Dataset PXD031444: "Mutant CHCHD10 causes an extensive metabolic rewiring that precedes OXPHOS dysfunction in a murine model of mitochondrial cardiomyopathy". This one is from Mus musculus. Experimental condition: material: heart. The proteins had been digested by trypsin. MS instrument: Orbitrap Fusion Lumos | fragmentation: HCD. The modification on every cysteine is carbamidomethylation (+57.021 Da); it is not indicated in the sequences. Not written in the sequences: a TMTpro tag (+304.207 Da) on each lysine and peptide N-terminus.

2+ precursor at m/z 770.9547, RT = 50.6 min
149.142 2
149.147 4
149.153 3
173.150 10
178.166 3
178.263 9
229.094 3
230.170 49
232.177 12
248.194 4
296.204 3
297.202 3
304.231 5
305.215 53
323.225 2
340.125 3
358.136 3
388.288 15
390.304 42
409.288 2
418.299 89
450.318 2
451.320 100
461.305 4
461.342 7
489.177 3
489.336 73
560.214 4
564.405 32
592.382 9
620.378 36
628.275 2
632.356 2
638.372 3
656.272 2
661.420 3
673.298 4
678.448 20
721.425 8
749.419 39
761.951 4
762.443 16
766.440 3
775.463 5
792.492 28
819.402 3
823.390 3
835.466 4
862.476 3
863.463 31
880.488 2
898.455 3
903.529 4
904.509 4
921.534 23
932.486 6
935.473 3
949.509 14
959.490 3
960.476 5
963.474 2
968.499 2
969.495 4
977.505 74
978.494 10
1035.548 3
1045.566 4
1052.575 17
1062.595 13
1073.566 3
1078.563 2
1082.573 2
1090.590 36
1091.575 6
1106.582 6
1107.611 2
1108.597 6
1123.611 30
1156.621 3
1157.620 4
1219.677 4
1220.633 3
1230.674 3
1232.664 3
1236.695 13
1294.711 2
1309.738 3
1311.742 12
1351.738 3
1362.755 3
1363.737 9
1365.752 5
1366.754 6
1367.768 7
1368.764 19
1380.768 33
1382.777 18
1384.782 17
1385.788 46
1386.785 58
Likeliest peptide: LAMENNIK
Estimated confidence: very high
Calculated mass: 1539.8940 Da; Mass error: +0.6 ppm; Share of listed intensity explained: 63%; Bond coverage: 7 of 7; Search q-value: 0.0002; Source protein: Lipoamide acyltransferase component of branched-chain alpha-keto acid dehydrogenase complex, mitochondrial (Dbt, P53395); Protein's organism: Mus musculus; Measured neutral mass: 1539.895 Da; Order taken from the database: none
Ions assigned: 451.320 is y1; 418.299 is b1; 977.505 is b6; 489.336 is b2; 305.215 is cleaved tag; 390.304 is a1; 749.419 is b4; 1090.590 is b7; 620.378 is b3; 564.405 is y2; 863.463 is b5; 1123.611 is y7; 792.492 is y4; 921.534 is y5; 678.448 is y3; 1052.575 is y6; 762.443 is p-NH3++; 949.509 is a6; 1062.595 is a7; 592.382 is a3; 721.425 is a4; 461.342 is a2; 1106.582 is y7-NH3; 775.463 is y4-NH3; 960.476 is b6-NH3; 904.509 is y5-NH3; 903.529 is y5-H2O; 761.951 is p-H2O++; 835.466 is a5; 358.136 is int ENN; 1035.548 is y6-NH3; 1073.566 is b7-NH3; 661.420 is y3-NH3; 229.094 is int NN; 489.177 is int MENN; 959.490 is b6-H2O; 340.125 is int ENN-H2O